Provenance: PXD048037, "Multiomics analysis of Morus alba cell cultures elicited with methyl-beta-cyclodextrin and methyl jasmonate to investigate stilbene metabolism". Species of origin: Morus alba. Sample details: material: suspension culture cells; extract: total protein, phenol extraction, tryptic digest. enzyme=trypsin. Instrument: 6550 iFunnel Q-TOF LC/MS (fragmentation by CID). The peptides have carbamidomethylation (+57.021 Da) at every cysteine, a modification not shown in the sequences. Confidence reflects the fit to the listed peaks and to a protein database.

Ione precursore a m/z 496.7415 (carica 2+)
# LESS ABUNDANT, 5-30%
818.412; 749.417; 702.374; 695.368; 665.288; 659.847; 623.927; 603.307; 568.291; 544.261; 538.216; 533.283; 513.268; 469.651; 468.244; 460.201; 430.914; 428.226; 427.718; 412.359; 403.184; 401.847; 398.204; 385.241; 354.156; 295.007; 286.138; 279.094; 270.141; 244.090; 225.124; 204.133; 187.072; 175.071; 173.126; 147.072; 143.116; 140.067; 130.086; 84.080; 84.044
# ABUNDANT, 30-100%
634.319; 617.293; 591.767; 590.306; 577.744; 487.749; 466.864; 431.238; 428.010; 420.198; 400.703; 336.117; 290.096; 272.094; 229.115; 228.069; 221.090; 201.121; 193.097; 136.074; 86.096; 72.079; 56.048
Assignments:
| m/z | ion |
|---|---|
| 86.10 | imm. L/I |
| 175.07 | b2 |
| 286.14 | internal DLG |
| 290.10 | b3 |
| 400.70 | y8-H2O++ |
| 403.18 | b4 |
| 420.20 | y4 |
| 460.20 | b5 |
| 533.28 | y5 |
| 590.31 | y6 |
| 818.41 | y8 |
Candidates:
1. SSDLGLGGMR	0.90
Modifications: none | Molecular formula: C39H69N13O15S | Error: -7.3 ppm | Backbone bonds with an ion: 5 of 9 | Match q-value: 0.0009 | Order not fixed by the main ion series: G7-R10